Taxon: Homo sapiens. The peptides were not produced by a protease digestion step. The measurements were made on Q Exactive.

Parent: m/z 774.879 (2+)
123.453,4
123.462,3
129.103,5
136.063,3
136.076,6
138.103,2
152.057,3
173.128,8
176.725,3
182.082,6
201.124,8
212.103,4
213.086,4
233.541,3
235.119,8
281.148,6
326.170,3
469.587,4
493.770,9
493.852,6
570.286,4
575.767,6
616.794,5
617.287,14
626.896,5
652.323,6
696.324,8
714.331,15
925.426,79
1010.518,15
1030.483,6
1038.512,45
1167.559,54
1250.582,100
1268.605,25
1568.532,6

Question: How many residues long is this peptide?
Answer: Number of residues: 13.

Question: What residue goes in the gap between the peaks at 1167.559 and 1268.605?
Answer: Peak-to-peak difference 101.046; matches threonine (T), residue mass 101.048.

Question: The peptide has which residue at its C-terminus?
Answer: It is tyrosine (Y).

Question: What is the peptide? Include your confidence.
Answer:
1. HPLHNDPNLETVY, very high, 99%

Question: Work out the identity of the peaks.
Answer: imm(Y) 136.076, TV-28 internal 173.128, y1 182.082, TV internal 201.124, PN internal 212.103, DP internal 213.086, b2 235.119, y2 281.148, b10-17^2 575.767, b6-18 696.324, b6 714.331, b8 925.426, a9 1010.518, b9 1038.512, b10 1167.559, b11-18 1250.582, b11 1268.605

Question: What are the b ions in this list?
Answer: b2, b6, b8, b9, b10 and b11.

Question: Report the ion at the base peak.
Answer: m/z 1250.582: b11-18, the first 11 residues (HPLHNDPNLET), charge 1+ after loss of water.

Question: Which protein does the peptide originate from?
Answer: Exosome RNA helicase MTR4 (MTREX, P42285), residues 807 to 819.

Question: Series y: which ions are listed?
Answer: y1 and y2.